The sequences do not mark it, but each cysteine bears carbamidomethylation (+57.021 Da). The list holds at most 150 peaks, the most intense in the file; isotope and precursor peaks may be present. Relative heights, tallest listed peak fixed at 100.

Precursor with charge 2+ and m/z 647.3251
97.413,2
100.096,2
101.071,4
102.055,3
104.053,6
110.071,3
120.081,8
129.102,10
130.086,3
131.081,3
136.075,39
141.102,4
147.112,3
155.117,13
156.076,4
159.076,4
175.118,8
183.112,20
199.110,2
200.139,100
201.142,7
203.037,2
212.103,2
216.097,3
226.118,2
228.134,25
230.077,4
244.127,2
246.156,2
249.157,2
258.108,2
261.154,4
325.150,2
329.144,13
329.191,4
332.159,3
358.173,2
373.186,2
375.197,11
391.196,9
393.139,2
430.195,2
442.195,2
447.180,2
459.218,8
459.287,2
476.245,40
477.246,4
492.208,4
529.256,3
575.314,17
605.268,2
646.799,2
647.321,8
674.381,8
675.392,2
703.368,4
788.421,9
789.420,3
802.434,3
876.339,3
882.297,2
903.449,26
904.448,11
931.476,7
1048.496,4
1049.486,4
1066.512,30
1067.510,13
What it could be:
- NLYN[+0.9840]NVVTNNK [95%]
Modified residues: deamidation on N4 | Monoisotopic mass: 1292.6361 Da | Share of listed intensity explained: 75% | Bonds covered: 9 of 10
Identified fragments: y1-18 (129.10) | y1-17 (130.09) | immonium Y (136.08) | y1 (147.11) | a2 (200.14) | a2 13C (201.14) | int TN (216.10) | b2 (228.13) | int N[+0.9840]N (230.08) | y2-17 (244.13) | y2 (261.15) | int N[+0.9840]NV (329.14) | y3-17 (358.17) | b3-18 (373.19) | y3 (375.20) | b3 (391.20) | int YN[+0.9840]N (393.14) | y4-17 (459.22) | y4 (476.25) | y4 13C (477.25) | int YN[+0.9840]NV (492.21) | y5 (575.31) | parent(2+) (647.32) | y6 (674.38) | y6 13C (675.39) | y7 (788.42) | y7 13C (789.42) | y8 (903.45) | y8 13C (904.45) | y9-18 (1048.50) | y9-17 (1049.49) | y9 (1066.51) | y9 13C (1067.51)

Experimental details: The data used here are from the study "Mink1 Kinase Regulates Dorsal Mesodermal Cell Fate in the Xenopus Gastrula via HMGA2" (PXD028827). Sample organism: Xenopus tropicalis. Sample conditions: material: whole embryo lysate, soluble fraction; genotype: mink1 crispant; treatment: Cas9 with mink1 sgRNA injection; time: stage 12. The instrument in this experiment was LTQ Orbitrap Elite.